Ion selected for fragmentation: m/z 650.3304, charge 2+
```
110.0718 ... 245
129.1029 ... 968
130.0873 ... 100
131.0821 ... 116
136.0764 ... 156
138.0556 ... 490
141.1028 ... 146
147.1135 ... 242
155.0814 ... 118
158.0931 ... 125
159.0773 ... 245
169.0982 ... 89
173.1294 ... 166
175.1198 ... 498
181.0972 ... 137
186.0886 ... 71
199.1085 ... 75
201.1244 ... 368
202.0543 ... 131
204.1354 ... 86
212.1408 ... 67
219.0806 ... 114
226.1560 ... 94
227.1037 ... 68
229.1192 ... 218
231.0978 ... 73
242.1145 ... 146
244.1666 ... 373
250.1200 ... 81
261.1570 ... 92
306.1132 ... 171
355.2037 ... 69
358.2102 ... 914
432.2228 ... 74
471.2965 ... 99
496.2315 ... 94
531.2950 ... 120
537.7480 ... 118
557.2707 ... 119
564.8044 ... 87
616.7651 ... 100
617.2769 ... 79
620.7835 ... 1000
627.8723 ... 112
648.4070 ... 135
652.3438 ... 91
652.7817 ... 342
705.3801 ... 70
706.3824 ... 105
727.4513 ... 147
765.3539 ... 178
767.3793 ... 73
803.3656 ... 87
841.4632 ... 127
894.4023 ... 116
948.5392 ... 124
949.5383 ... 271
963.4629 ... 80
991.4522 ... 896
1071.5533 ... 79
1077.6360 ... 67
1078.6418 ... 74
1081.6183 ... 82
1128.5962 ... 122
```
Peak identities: [(147.1135, "y1+"), (204.1354, "y2+"), (261.1570, "y3+"), (358.2102, "y4+"), (471.2965, "y5+"), (841.4632, "y9+"), (1071.5533, "y11+"), (229.1192, "b2+"), (129.1029, "y1-H2O+"), (130.0873, "y1-NH3+"), (201.1244, "a2+")]
Interpretation: VETEGNQAIPGGK
Confidence: 99%
Modified residues: none | Calculated monoisotopic mass: 1298.6466 Da | Precursor error: -0.3 ppm | Share of listed intensity explained: 27% | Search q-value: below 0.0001 | Precursor neutral mass: 1298.646 Da | Order not shown by the fragments: V1-E2, T3-E4, G5-A8

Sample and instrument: Digestion enzyme: trypsin. How were the ions fragmented? By HCD.